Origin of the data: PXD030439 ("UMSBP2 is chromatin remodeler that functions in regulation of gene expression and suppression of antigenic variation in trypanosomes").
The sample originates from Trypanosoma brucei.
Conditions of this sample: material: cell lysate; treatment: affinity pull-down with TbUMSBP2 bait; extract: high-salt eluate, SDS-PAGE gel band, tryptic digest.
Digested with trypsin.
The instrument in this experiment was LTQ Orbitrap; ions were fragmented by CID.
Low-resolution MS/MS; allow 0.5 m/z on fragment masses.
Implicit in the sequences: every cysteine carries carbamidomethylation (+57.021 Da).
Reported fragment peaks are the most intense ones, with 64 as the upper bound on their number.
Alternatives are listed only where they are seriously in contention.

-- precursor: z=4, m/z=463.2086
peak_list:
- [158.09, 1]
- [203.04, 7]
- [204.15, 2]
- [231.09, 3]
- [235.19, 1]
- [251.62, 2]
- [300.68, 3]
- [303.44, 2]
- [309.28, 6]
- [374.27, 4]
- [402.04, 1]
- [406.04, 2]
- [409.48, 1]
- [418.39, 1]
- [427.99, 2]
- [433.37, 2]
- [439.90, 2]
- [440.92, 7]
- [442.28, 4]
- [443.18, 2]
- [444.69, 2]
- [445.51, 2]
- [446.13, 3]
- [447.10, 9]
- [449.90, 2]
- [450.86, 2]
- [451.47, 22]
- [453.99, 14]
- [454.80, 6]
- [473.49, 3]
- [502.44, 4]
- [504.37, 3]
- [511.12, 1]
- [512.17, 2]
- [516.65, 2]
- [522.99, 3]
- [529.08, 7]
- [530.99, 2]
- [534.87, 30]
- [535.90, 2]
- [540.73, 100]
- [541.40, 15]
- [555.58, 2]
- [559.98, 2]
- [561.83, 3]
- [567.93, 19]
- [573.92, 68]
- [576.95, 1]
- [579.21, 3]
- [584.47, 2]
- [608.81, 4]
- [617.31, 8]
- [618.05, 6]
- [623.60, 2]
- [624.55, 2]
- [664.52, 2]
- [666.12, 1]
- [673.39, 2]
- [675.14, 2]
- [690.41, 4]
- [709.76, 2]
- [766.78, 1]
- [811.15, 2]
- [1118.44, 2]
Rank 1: MVSDAAKYEAEDKAQR, carrying a calcium ion in place of two protons (+37.947 Da) at an undetermined site
Probability correct: 90%
Alternative assignments: nothing close
Protein match: Heat shock protein 70 (Tb11.01.3110, Q383E5)
Position in protein: 521-536
Fragment ions: 203.04 (a2), 231.09 (b2), 309.28 (y5^2), 374.27 (y3), 473.49 (y12^3), 502.44 (y4), 504.37 (b5), 534.87 (y14-H2O^3), 540.73 (y14^3), 567.93 (y15-H2O^3), 573.92 (y15^3)